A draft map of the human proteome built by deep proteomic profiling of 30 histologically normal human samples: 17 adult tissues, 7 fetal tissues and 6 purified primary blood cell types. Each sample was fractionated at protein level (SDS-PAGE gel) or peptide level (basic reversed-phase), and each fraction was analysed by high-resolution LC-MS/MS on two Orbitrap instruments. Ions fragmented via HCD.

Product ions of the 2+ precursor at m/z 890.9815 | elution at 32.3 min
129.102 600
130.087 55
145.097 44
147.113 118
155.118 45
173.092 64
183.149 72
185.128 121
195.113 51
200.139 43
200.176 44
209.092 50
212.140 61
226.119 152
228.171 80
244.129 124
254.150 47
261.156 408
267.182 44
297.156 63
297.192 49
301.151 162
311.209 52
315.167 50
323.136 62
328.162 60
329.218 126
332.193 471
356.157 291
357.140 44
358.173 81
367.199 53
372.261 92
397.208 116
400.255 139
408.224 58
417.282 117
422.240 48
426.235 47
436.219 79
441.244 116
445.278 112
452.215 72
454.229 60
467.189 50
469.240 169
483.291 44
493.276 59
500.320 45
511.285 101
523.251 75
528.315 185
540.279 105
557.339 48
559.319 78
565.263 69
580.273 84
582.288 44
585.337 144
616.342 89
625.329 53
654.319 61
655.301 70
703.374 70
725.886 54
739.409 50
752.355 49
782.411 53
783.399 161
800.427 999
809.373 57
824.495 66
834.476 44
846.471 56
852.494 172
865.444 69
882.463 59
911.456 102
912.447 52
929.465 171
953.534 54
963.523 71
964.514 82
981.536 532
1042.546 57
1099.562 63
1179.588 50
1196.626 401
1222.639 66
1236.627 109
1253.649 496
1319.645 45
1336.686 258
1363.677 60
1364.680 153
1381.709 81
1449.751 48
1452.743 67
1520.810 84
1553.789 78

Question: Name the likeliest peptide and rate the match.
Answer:
#1 KVTAQGPGLEPSGNIANK, 99%

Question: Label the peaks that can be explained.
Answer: 129.102 y1-H2O; 130.087 y1-NH3; 145.097 TA-CO internal; 147.113 y1; 173.092 TA internal; 185.128 IA internal; 200.176 a2; 228.171 b2; 244.129 y2-NH3; 261.156 y2; 301.151 TAQ internal; 311.209 b3-H2O; 315.167 y3-NH3; 329.218 b3; 332.193 y3; 356.157 PSGN internal; 358.173 TAQG internal; 372.261 a4; 397.208 PGLE internal; 400.255 b4; 445.278 y4; 469.240 PSGNI internal; 500.320 a5; 511.285 b5-NH3; 528.315 b5; 540.279 PSGNIA internal; 557.339 a6; 559.319 y5; 585.337 b6; 616.342 y6; 703.374 y7; 739.409 b8; 782.411 y8-H2O; 783.399 y8-NH3; 800.427 y8; 824.495 a9; 834.476 b9-H2O; 852.494 b9; 882.463 prec-NH3²⁺; 911.456 y9-H2O; 912.447 y9-NH3; 929.465 y9; 963.523 b10-H2O; 964.514 b10-NH3; 981.536 b10; 1042.546 y10; 1196.626 y12; 1222.639 b13; 1236.627 y13-NH3; 1253.649 y13; 1336.686 b14; 1364.680 y14-NH3; 1381.709 y14; 1452.743 y15; 1520.810 b16; 1553.789 y16

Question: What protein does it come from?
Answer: Filamin-A (FLNA, P21333), residues 383 to 400.